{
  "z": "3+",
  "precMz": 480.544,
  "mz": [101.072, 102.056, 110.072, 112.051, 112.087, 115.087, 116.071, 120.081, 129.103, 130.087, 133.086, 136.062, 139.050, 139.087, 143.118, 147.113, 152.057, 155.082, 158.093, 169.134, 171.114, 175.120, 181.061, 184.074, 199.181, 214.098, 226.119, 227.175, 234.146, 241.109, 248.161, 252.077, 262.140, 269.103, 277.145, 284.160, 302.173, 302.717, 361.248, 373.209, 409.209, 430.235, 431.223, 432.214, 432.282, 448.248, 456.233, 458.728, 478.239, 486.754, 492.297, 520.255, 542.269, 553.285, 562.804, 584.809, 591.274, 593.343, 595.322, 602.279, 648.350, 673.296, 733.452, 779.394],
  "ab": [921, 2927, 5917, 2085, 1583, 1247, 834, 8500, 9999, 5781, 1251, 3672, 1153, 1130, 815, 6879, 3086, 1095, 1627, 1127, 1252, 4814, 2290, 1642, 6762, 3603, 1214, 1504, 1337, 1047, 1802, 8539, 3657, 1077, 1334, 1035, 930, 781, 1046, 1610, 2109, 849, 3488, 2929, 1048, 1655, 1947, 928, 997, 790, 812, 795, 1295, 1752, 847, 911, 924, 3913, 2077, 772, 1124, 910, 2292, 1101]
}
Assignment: ENS[+79.9663]LHGLEAFDK - 90%
Molecular formula: C59H91N16O24P | Calculated mass: 1438.6130 Da | Cleavages seen: 5 of 11 | Species: Neurospora crassa | Measured neutral mass: 1438.610 Da
Fragment ions: 102.06 -> a(1) | 110.07 -> immonium H | 120.08 -> immonium F | 129.10 -> y(1)-H2O | 130.09 -> y(1)-NH3 | 147.11 -> y(1) | 262.14 -> y(2) | 409.21 -> y(3) | 458.73 -> y(8)++ | 591.27 -> y(5)-H2O | 779.39 -> y(7)

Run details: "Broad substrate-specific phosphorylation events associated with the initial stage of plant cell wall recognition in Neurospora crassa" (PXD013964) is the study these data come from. Sampled organism(s): Neurospora crassa. Sample conditions: strain: FGSC 2489; genotype: wild type; medium: Vogel's salts, pre-grown on 2% sucrose; treatment: cellobiose; dose: 0.5%; time: 2 minute; extract: IMAC phosphopeptide enrichment. Proteolysis was carried out with trypsin. Mass spectrometer: Q Exactive.